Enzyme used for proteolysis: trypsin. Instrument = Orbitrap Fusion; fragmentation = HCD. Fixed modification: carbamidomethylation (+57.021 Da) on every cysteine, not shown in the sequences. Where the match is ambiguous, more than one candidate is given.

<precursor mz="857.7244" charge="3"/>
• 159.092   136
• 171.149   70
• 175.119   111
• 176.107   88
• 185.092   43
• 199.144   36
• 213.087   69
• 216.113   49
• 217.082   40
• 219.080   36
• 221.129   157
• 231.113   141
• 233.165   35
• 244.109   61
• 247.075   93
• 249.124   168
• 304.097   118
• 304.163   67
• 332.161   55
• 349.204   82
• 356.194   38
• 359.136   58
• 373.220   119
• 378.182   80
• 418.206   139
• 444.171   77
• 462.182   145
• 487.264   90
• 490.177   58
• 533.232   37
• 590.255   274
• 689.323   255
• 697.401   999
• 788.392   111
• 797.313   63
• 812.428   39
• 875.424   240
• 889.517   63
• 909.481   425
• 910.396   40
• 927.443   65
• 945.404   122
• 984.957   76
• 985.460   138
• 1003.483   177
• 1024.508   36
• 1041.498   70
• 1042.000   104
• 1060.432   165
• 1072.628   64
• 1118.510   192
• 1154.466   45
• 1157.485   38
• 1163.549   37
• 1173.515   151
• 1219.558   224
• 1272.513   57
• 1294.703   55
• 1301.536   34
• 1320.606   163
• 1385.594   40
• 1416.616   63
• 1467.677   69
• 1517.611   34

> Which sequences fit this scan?
MDGWIDSGRGAEGGSADPDPLNPTR (0.99)

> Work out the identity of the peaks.
- 697.401: y_6
- 909.481: y_8
- 462.182: a_4
- 985.460: y_20++ isotope
- 159.092: imm. W
- 373.220: y_3
- 304.097: b_3
- 175.119: y_1
- 1042.000: y_21++ isotope
- 247.075: b_2
- 487.264: y_4
- 349.204: y_6++
- 984.957: y_20++
- 1041.498: y_21++
- 927.443: y_19++
- 490.177: b_4
- 359.136: int(DGW)
- 812.428: y_7
- 356.194: y_3-NH3
- 219.080: a_2
- 1024.508: y_9
Looks chimeric with: FTFTTDQSVVGDNER, charge 2, m/z 858.40; its peaks: b_2 249.124, y_2 304.163, y_3 418.206, y_4 533.232, y_5 590.255, y_6 689.323, y_7 788.392, y_8 875.424, y_9 1003.483, y_10 1118.510, y_11 1219.558, y_12 1320.606, y_13 1467.677